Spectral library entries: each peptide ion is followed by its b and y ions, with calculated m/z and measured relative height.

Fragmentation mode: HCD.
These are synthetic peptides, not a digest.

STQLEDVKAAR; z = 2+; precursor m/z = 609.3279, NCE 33
788.426, 100 = y7;
901.510, 87 = y8;
659.383, 53 = y6;
544.357, 47 = y5;
445.288, 27 = y4;
317.146, 25 = b3;
1029.569, 25 = y9;
317.193, 23 = y3;
189.087, 16 = b2;
175.119, 15 = y1;
515.288, 15 = y9^2;
565.812, 13 = y10^2;
451.259, 11 = y8^2;
430.230, 9 = b4;
246.156, 8 = y2;
272.682, 5 = y5^2;
394.717, 5 = y7^2;
330.195, 3 = y6^2;
674.299, 3 = b6;
559.272, 2 = b5

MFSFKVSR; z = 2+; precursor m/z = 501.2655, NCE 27
723.415, 100 = y6;
362.211, 54 = y6^2;
435.745, 49 = y7^2;
279.116, 30 = b2;
636.383, 26 = y5;
870.483, 26 = y7;
489.314, 24 = y4;
361.219, 17 = y3;
366.148, 13 = b3;
175.119, 6 = y1;
262.151, 6 = y2;
318.695, 3 = y5^2;
245.161, 2 = y4^2;
740.380, 2 = b6;
827.412, 2 = b7;
641.312, 1 = b5

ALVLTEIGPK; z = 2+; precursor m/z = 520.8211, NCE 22
185.128, 100 = b2;
757.445, 80 = y7;
856.514, 70 = y8;
284.197, 66 = b3;
644.361, 56 = y6;
428.761, 42 = y8^2;
397.281, 13 = b4;
543.314, 10 = y5;
301.187, 9 = y3;
414.271, 5 = y4;
485.303, 5 = y9^2;
244.166, 4 = y2;
498.329, 3 = b5;
379.226, 2 = y7^2;
627.371, 2 = b6;
740.455, 2 = b7